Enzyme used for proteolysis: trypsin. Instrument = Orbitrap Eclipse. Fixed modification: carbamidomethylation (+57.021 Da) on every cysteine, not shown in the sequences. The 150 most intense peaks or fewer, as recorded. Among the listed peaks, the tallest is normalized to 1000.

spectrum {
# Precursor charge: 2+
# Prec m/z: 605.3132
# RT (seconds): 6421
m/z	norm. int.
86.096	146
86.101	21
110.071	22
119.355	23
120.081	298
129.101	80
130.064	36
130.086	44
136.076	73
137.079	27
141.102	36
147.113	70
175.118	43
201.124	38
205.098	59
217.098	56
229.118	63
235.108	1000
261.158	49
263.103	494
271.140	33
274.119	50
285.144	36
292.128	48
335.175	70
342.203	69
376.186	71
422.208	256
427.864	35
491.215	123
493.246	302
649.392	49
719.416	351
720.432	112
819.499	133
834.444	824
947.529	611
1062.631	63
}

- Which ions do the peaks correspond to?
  [(147.113, "y(1)+"), (335.175, "y(3)+"), (422.208, "y(4)+"), (493.246, "y(5)+"), (719.416, "y(7)+"), (834.444, "y(8)+"), (947.529, "y(9)+"), (263.103, "b(2)+"), (376.186, "b(3)+"), (491.215, "b(4)+"), (129.101, "y(1)-H2O+"), (130.086, "y(1)-NH3+"), (235.108, "a(2)+"), (201.124, "int LD-CO"), (229.118, "int LD"), (261.158, "int FL"), (342.203, "int LDI"), (86.096, "imm L/I"), (120.081, "imm F")]

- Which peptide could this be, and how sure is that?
  DFLDIIASGMK
Confidence: 99%

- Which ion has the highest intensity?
  It is a(2)+ at m/z 235.108: the first 2 residues (DF), charge 1+, minus CO.

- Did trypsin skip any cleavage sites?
  The peptide contains none.

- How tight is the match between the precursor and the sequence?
  Theoretical m/z 605.3128; mass error +0.6 ppm.